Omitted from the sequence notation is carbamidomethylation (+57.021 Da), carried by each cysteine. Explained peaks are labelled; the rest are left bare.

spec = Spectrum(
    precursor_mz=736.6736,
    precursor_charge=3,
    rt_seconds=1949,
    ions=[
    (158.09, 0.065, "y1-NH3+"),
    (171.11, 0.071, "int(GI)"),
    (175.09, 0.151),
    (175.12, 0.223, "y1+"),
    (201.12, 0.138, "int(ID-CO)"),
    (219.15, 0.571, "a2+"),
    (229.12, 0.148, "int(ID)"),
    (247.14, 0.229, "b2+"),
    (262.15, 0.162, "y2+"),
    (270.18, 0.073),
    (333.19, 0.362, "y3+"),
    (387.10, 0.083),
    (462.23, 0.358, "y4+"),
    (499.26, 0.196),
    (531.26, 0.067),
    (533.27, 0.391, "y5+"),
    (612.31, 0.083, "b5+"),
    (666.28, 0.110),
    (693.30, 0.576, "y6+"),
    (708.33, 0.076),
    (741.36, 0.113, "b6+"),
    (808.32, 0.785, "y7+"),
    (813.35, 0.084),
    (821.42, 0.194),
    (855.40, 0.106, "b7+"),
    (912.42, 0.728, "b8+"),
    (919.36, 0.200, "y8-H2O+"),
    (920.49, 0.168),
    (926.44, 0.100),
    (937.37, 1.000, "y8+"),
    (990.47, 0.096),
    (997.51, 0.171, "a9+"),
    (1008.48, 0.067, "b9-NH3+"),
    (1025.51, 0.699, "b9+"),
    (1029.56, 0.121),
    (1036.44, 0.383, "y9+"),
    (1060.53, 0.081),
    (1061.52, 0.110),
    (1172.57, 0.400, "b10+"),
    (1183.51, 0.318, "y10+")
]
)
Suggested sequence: VFIDHENGIFVEDCAEASR (99%)
Molecular formula: C95H142N26O33S
Theoretical neutral mass: 2206.9953 Da
Cleavages seen: 15 of 18
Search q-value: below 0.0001
Protein match: Ribosome maturation factor RimP (rimP, B6ENE0)
Location: 39-57
Taxon: Aliivibrio salmonicida

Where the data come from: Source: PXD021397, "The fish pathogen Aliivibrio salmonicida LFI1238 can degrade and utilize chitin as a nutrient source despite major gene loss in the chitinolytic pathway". Taxon: Aliivibrio salmonicida LFI1238. The sample: strain: LFI1238; medium: minimal medium with 1% beta-chitin as sole carbon source; time: mid-exponential phase. Proteins were digested with trypsin. Acquisition details: instrument Q Exactive, fragmentation HCD.